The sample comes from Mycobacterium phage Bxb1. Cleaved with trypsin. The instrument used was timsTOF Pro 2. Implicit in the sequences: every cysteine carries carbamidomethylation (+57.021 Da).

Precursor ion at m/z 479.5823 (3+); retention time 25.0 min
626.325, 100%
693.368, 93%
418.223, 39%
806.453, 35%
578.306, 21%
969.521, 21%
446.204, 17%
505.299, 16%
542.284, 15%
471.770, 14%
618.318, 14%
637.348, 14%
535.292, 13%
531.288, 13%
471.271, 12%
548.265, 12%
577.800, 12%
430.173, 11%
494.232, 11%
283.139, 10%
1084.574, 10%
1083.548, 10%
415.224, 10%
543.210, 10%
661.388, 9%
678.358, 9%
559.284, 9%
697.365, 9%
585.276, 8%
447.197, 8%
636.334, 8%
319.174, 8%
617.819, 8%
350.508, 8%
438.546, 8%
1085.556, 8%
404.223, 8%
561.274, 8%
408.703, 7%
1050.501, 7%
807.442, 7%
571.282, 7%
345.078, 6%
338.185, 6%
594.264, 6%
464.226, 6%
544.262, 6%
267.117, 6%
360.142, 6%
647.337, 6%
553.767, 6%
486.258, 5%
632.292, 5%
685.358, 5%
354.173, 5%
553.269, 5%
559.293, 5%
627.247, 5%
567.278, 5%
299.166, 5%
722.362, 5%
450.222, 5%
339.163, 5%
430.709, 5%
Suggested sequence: ANPANYLGTMRTK [confident]
Modified residues: none
Calculated monoisotopic mass: 1435.7242 Da
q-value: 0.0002
Source protein: Major capsid protein (14, Q9B0A7)
Position in protein: 104-116
Organism: Mycobacterium phage
Neutral mass: 1435.725 Da
What each peak is: 283.139 -> b3, 338.185 -> y6-H2O++, 354.173 -> b4, 446.204 -> internal PANY, 535.292 -> y4, 542.284 -> y9++, 559.284 -> internal PANYL, 577.800 -> y10++, 617.819 -> y11-NH3++, 626.325 -> y11++, 636.334 -> y5, 693.368 -> y6, 806.453 -> y7, 969.521 -> y8, 1083.548 -> y9